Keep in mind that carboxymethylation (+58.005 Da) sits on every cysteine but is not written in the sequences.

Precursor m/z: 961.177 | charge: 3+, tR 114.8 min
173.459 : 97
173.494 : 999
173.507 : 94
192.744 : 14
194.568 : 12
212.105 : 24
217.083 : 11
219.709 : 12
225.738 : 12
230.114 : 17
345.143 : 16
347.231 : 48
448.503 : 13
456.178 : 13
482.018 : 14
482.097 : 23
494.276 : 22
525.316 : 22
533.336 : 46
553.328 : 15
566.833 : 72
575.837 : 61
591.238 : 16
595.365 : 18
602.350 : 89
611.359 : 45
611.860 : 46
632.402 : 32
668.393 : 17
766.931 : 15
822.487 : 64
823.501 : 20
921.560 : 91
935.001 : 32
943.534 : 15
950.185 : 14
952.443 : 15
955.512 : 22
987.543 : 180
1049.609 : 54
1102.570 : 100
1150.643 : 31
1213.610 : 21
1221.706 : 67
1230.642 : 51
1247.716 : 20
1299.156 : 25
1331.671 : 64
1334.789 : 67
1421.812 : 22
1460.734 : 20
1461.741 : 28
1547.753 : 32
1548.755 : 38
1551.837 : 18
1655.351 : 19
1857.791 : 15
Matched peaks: [(347.231, "y3"), (533.336, "y5"), (632.402, "y6"), (987.543, "y9"), (494.276, "y9^2+"), (1102.570, "y10"), (1230.642, "y11"), (1331.671, "y12"), (1460.734, "y13"), (1547.753, "y14"), (595.365, "b5"), (822.487, "b7"), (921.560, "b8"), (1049.609, "b9"), (525.316, "b9^2+"), (575.837, "b10^2+"), (1221.706, "b11"), (611.359, "b11^2+"), (1334.789, "b12"), (1421.812, "b13"), (1213.610, "y11-NH3"), (566.833, "b10-H2O^2+"), (602.350, "b11-H2O^2+"), (766.931, "b14-H2O^2+"), (955.512, "prec-NH3^3+"), (212.105, "int. QT-H2O"), (217.083, "int. SE"), (230.114, "int. QT"), (345.143, "int. TQD"), (611.860, "b11^2+ isotope"), (1461.741, "y13 isotope"), (1548.755, "y14 isotope")]
Peptide candidates:
1. RPLIDQVVQTALSETQDPEEVSVTVK: near certain
PTMs: none
Chemical formula: C124H209N33O45
Calculated monoisotopic mass: 2880.5080 Da
Explained intensity: 49%

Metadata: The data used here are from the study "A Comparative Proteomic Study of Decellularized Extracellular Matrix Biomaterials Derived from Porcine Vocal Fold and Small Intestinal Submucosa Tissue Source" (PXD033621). The sample was sourced from Sus scrofa. The study compares the proteomes of decellularized extracellular matrix (dECM) biomaterials from two porcine tissue sources. Native vocal fold tissue, vocal fold dECM, and a commercial small intestinal submucosa dECM were each analysed in six runs. Recorded for this sample: material: vocal fold; treatment: native (not decellularized). Protein digestion was performed with trypsin. The instrument was Orbitrap Fusion.